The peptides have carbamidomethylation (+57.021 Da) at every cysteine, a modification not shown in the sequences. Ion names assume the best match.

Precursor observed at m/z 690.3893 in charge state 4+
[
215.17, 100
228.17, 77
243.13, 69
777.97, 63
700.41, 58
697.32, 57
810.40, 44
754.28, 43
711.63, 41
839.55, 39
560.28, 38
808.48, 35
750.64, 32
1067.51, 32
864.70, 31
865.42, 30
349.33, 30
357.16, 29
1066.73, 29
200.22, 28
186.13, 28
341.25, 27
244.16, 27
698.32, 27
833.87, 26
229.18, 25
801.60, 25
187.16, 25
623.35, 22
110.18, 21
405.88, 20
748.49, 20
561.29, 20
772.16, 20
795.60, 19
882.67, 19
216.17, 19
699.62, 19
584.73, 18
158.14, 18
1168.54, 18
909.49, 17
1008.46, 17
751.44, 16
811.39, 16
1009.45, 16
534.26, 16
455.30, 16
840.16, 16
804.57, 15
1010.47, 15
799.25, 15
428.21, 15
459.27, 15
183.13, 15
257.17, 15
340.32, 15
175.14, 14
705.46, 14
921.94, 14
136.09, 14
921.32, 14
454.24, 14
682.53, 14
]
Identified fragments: y1 at 175.14 | y4 at 459.27 | y5 at 560.28 | y6 at 697.32 | y6^2 at 349.33 | y7 at 810.40 | y7^2 at 405.88 | y8 at 909.49 | y8^2 at 455.30 | y10 at 1067.51 | y10^2 at 534.26 | y11 at 1168.54 | y15^2 at 804.57 | y20^2 at 1066.73 | y20^3 at 711.63 | y21^3 at 754.28 | y22^3 at 777.97 | y23^3 at 801.60 | y24^3 at 839.55 | y25^3 at 882.67 | b2 at 243.13 | b3 at 357.16 | b4 at 428.21 | a2 at 215.17 | b13^2 or y19^3 at 682.53 | imm H at 110.18 | y7+i at 811.39
Leading candidate: LENAAQSALRPVINLTGTVLHTNLGR [almost certain]
Theoretical neutral mass: 2757.5250 Da
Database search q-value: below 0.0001
Observed mass: 2757.528 Da

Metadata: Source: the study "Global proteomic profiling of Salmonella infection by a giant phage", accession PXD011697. The sample was sourced from Salmonella phage SPN3US. The enzyme used for digestion was trypsin. Instrument | Orbitrap Fusion Lumos. Fragment tolerance: 0.5 m/z.